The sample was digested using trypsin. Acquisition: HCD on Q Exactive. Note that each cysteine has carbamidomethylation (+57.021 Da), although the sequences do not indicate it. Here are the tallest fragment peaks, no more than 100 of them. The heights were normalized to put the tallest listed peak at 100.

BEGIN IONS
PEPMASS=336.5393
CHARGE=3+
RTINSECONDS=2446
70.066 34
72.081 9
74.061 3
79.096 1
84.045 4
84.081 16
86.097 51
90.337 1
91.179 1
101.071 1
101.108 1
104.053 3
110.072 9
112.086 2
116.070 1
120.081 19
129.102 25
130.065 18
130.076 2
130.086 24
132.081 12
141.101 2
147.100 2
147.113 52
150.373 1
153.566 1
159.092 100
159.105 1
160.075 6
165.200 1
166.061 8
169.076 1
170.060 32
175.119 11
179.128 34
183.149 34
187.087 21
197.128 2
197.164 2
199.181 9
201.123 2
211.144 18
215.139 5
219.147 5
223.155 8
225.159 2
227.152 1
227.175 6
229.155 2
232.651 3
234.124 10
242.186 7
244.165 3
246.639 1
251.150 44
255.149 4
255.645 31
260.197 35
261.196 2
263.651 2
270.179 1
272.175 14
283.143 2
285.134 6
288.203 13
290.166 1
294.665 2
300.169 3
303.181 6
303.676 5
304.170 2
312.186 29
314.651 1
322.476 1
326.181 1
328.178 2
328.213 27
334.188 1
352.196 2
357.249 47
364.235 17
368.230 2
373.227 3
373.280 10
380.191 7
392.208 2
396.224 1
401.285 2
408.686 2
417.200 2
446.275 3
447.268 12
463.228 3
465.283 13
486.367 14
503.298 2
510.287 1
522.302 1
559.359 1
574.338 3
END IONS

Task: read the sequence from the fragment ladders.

A neutral mass of 1006.596 Da follows from the precursor at m/z 336.5393 with charge 3+.

y-ion ladder, read starting at the C-terminus, from H2O plus a proton (19.018):
y1 147.113: +128.095 = K
y2 260.197: +113.084 = L/I
y3 357.249: +97.052 = P
Mass difference, last y ion to MH+: 650.35 = an unresolved gap

b ions in order from the N-terminus, measured from a proton (1.007):
b2 251.150: +250.143 = a gap that may be H + L/I (this step gives no order)
b3 364.235: +113.085 = L/I
b4 465.283: +101.048 = T

Given the precursor mass, the b ion at 465.283 and the y ion at 357.249 break bonds that are 186.08 apart: W

These steps get as far as [gap 250.143]LTWPLK, leaving the gaps open. L stands for leucine or isoleucine, which have the same mass.

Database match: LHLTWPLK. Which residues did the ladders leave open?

Gap 250.143 -> LH (250.143)
Its calculated mass is 1006.596 Da, and the precursor gives 1006.596.

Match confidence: confident, 98%
Annotation: y1 = 147.113; y1²⁺ = 74.061; y2 = 260.197; y3 = 357.249; y3²⁺ = 179.128; b2 = 251.150; b3 = 364.235; b4 = 465.283; b5²⁺ = 326.181; y1-H2O = 129.102; y1-NH3 = 130.086; y2-H2O = 242.186; b4-H2O = 447.268; a2 = 223.155; int(PL-CO) = 183.149; int(LT-H2O) = 197.128; int(PL) = 211.144; int(LT) = 215.139; int(HLT-H2O) = 334.188; int(HLT) = 352.196; immonium P = 70.066; immonium K-NH3 = 84.081; immonium L/I = 86.097; immonium K = 101.108; immonium H = 110.072; immonium W = 159.092